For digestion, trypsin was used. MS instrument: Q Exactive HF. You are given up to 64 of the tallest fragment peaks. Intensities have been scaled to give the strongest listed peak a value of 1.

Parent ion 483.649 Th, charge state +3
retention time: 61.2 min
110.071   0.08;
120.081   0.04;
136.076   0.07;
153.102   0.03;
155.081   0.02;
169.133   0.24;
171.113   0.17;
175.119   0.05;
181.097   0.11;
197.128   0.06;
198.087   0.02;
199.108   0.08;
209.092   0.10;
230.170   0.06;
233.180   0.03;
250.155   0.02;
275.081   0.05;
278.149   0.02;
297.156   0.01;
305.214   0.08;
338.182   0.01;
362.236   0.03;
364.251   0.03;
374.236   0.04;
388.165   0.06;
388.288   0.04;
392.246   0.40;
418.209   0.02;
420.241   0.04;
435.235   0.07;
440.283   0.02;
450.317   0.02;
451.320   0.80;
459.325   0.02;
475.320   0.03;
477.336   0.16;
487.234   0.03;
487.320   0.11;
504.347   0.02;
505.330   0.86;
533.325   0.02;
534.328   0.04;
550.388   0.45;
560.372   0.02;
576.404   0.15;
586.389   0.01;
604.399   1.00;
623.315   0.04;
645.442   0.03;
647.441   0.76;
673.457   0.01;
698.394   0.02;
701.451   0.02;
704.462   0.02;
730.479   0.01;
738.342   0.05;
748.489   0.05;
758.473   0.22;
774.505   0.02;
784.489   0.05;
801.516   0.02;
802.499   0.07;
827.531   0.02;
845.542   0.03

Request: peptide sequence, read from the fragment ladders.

The neutral mass calculated from the precursor m/z 483.649 and charge 3+ is 1447.925 Da.

The y series is read from the C-terminus and starts from water plus a proton (19.018):
y1 451.320: +432.302 = K(+304.21)
y2 550.388: +99.068 = V
y3 647.441: +97.053 = P
y4 748.489: +101.048 = T
y5 845.542: +97.053 = P
Beyond the last y ion, up to the whole peptide (MH+): 603.39 = a gap consistent with L/I + W, after taking off the terminal +304.21

The b-ion series, read from the N-terminus, with a start of 1.007 (one proton):
b1 392.246: +391.239 = S with the terminal +304.21
b2 505.330: +113.084 = L/I
b3 604.399: +99.069 = V
b4 701.451: +97.052 = P
b5 802.499: +101.048 = T
MH+ minus water minus the last b ion: 628.42 = an open gap

This spectrum was matched to [+304.2071]-SIVPTPVK[+304.2071], which has a computed mass of 1447.926 Da. Caveat: nothing in these steps tells L from I.

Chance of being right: 0.99
Explained peaks: VP-CO internal = 169.13, PT-CO internal = 171.11, PT-H2O internal = 181.10, VP internal = 197.13, PT internal = 199.11, tag ion = 305.21, a1+ = 364.25, b1+ = 392.25, y1+ = 451.32, a2+ = 477.34, b2-H2O+ = 487.32, b2+ = 505.33, y2+ = 550.39, a3+ = 576.40, b3-H2O+ = 586.39, b3+ = 604.40, y3+ = 647.44, a4+ = 673.46, b4+ = 701.45, y4-H2O+ = 730.48, y4+ = 748.49, a5+ = 774.51, b5-H2O+ = 784.49, b5+ = 802.50, y5-H2O+ = 827.53, y5+ = 845.54